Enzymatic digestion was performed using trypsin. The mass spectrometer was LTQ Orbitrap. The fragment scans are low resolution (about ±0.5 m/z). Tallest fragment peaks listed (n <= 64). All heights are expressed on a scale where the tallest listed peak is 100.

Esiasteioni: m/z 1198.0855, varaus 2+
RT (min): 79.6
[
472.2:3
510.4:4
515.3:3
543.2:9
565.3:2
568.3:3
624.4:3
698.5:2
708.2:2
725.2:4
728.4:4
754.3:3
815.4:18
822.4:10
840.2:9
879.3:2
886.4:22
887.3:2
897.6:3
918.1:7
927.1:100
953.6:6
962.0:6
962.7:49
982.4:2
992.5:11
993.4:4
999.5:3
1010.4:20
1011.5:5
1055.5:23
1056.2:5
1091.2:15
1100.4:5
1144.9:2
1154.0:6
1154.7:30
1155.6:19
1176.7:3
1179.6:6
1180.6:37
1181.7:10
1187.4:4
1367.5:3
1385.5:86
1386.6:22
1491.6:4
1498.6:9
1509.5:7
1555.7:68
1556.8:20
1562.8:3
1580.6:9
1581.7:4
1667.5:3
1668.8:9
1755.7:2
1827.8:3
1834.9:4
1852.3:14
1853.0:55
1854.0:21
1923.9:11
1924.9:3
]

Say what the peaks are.
472.2 → b4
515.3 → a5
543.2 → b5
568.3 → y5
728.4 → y6
815.4 → y7
822.4 → b8-H2O
840.2 → b8
879.3 → b9-H2O
886.4 → y8
887.3 → y8 isotope
897.6 → b9
927.1 → y18(2+)
962.7 → y19(2+)
992.5 → b10-H2O
993.4 → b10-H2O isotope
999.5 → y9
1010.4 → b10
1011.5 → b10 isotope
1055.5 → y20(2+)
1091.2 → y21(2+)
1100.4 → y10
1187.4 → y11
1367.5 → y13-H2O
1385.5 → y13
1386.6 → y13 isotope
1491.6 → b15-H2O
1498.6 → y14
1509.5 → b15
1555.7 → y15
1556.8 → y15 isotope
1562.8 → b16-H2O
1580.6 → b16
1581.7 → b16 isotope
1668.8 → y16
1755.7 → y17
1827.8 → b18
1834.9 → y18-H2O
1853.0 → y18
1854.0 → y18 isotope
1923.9 → y19
1924.9 → y19 isotope

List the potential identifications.
DVAWAPSIGLPTSTIASC(cam)SQDGR(+6)
Chance of being right: 99%

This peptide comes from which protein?
Protein SEC13 homolog (Sec13, Q9D1M0), residues 217 to 239.